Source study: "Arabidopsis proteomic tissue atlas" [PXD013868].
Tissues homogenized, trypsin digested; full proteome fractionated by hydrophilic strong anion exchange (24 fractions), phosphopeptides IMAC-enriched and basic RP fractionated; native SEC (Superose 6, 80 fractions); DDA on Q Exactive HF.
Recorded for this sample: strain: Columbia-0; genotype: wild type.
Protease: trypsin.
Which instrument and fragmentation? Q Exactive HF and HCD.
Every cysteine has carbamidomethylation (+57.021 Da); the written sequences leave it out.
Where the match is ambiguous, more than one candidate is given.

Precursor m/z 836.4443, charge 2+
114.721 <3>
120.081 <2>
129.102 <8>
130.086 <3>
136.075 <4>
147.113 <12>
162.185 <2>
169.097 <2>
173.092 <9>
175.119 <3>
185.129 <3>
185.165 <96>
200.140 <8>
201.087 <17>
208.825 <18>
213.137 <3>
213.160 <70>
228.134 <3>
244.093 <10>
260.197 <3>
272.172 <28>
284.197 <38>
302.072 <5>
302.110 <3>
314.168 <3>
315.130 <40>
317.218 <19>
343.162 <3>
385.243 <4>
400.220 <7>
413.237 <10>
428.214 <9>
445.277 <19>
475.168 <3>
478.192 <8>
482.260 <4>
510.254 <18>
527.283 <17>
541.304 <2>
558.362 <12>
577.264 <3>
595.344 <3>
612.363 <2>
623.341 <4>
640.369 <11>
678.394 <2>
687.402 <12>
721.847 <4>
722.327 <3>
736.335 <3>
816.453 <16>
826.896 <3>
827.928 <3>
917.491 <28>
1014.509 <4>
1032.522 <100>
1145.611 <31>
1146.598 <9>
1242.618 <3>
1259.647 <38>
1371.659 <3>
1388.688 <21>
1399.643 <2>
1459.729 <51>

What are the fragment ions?
147.113 is y1; 260.197 is y2; 317.218 is y3; 445.277 is y4; 558.362 is y5; 687.402 is y6; 816.453 is y7; 917.491 is y8; 1032.522 is y9; 1145.611 is y10; 1259.647 is y11; 1388.688 is y12; 1459.729 is y13; 213.160 is b2; 284.197 is b3; 413.237 is b4; 527.283 is b5; 640.369 is b6; 129.102 is y1-H2O; 130.086 is y1-NH3; 1014.509 is y9-H2O; 1242.618 is y11-NH3; 1371.659 is y12-NH3; 721.847 is y13-NH3 2+; 510.254 is b5-NH3; 623.341 is b6-NH3; 185.165 is a2; 385.243 is a4; 827.928 is parent-NH3 2+; 173.092 is int AE-CO; 185.129 is int IA; 200.140 is int NI-CO; 201.087 is int AE; 228.134 is int NI; 244.093 is int EN; 315.130 is int AEN; 343.162 is int NID; 428.214 is int IAEN; 475.168 is int DTEE

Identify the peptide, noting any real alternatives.
VIAENIDTEEIQGLK
Assignment confidence: 99%

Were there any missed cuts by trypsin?
There are none.

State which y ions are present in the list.
y1, y2, y3, y4, y5, y6, y7, y8, y9, y10, y11, y12 and y13.

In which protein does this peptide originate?
Calcium-dependent protein kinase 9 (CPK9, Q38868), residues 384 to 398; the same sequence is also encoded elsewhere (other genes: 5).